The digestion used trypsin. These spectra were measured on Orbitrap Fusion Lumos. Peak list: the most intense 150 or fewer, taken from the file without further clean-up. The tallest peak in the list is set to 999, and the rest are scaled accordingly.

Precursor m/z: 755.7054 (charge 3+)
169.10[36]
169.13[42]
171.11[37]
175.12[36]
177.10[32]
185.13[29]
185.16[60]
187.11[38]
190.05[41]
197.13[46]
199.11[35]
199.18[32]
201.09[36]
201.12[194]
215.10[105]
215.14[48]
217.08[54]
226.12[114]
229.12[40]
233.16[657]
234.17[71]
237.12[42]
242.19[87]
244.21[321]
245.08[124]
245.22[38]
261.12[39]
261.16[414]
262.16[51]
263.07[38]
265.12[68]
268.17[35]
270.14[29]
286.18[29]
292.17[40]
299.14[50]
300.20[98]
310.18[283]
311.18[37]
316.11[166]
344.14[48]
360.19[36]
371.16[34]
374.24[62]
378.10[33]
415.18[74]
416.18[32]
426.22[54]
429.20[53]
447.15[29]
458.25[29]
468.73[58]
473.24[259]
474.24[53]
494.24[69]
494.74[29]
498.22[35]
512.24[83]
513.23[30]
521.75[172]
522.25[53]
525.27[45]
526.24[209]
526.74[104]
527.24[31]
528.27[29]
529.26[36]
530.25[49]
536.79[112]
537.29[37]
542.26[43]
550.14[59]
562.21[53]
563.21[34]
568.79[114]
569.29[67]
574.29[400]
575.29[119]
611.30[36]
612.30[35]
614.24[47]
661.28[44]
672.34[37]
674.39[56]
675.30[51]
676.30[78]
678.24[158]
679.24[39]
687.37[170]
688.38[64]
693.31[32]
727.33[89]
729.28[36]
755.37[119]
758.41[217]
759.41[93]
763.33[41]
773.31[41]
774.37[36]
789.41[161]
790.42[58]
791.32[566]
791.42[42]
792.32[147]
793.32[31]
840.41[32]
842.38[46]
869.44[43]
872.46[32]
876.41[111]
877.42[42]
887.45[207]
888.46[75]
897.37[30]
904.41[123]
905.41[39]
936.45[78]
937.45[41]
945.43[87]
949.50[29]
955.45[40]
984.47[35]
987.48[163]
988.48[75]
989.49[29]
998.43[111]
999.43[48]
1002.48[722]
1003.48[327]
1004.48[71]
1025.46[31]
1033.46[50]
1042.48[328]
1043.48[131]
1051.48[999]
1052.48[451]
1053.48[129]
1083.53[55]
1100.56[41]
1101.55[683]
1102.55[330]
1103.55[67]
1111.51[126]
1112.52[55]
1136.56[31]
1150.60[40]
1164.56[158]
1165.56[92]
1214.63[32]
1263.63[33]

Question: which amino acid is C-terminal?
K, that is, lysine.

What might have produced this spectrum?
FLLKGDDM[Oxidation]DIVDEAITYYK
Assignment confidence: 99%

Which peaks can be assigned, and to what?
310.18,y2 +YK
473.24,y3 +Y
237.12,y3 2+
574.29,y4 +T
687.37,y5 +I
758.41,y6 +A
887.45,y7 +E
1002.48,y8 +D
1101.55,y9 +V
1214.63,y10 +I
261.16,b2 +FL
374.24,b3 +L
674.39,b6 +KGD
789.41,b7 +D
936.45,b8 +M[Oxidation]
468.73,b8 2+
1051.48,b9 +D
526.24,b9 2+
1164.56,b10 +I
1263.63,b11 +V
292.17,y2-H2O
869.44,y7-H2O
984.47,y8-H2O
1083.53,y9-H2O
872.46,b8-CH4SO
987.48,b9-CH4SO
1033.46,b9-H2O
1100.56,b10-CH4SO
233.16,a2
1136.56,a10
185.13,internal-AI
187.11,internal-VD-CO
197.13,internal-IT-H2O
201.09,internal-EA
201.12,internal-DI-CO
215.10,internal-VD
215.14,internal-IT
217.08,internal-DE-CO
229.12,internal-DI
242.19,internal-LK
245.08,internal-DE
263.07,internal-DM[Oxidation]
265.12,internal-TY
268.17,internal-AIT-H2O
286.18,internal-AIT
316.11,internal-DEA
344.14,internal-VDE
378.10,internal-DDM[Oxidation]
415.18,internal-VDEA
416.18,internal-KGDD
429.20,internal-DEAI
234.17,a2 M+1
262.16,b2 M+1
311.18,y2 M+1
474.24,y3 M+1
526.74,b9 2+ M+1
527.24,b9 2+ M+2
575.29,y4 M+1
688.38,y5 M+1
759.41,y6 M+1
790.42,b7 M+1
791.42,b7 M+2
888.46,y7 M+1
937.45,b8 M+1
988.48,b9-CH4SO M+1
989.49,b9-CH4SO M+2
1003.48,y8 M+1
1004.48,y8 M+2
1052.48,b9 M+1
1053.48,b9 M+2
1102.55,y9 M+1
1103.55,y9 M+2
1165.56,b10 M+1

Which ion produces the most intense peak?
m/z 1051.48 is b9: the first 9 residues (FLLKGDDMD), charge 1+.